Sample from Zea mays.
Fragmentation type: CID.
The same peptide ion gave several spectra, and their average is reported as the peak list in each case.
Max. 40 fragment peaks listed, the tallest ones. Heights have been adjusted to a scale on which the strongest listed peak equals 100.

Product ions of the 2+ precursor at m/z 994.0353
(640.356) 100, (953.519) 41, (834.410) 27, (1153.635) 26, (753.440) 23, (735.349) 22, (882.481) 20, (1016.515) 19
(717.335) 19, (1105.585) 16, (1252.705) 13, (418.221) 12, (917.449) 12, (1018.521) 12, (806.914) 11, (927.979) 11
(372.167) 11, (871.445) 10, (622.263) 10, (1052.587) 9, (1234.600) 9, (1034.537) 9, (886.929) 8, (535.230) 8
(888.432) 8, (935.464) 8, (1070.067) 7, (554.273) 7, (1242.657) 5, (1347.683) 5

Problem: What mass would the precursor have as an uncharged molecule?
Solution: Mass (neutral) 1986.056 Da, computed as (m/z − 1.00728) × 2.

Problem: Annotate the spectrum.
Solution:
b3 372.167
b4 535.230
b5 622.263
y6 640.356
b6-H2O 717.335
b6 735.349
y7 753.440
b7 834.410
y8 882.481
b8-H2O 917.449
b8 935.464
y9 953.519
b9-H2O 1016.515
b9 1034.537
y10 1052.587
b10 1105.585
y11 1153.635
b11 1234.600
y12 1252.705
b12 1347.683

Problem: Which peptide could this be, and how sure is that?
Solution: EELYSLVTVAEIPPEGLK - firm, 99%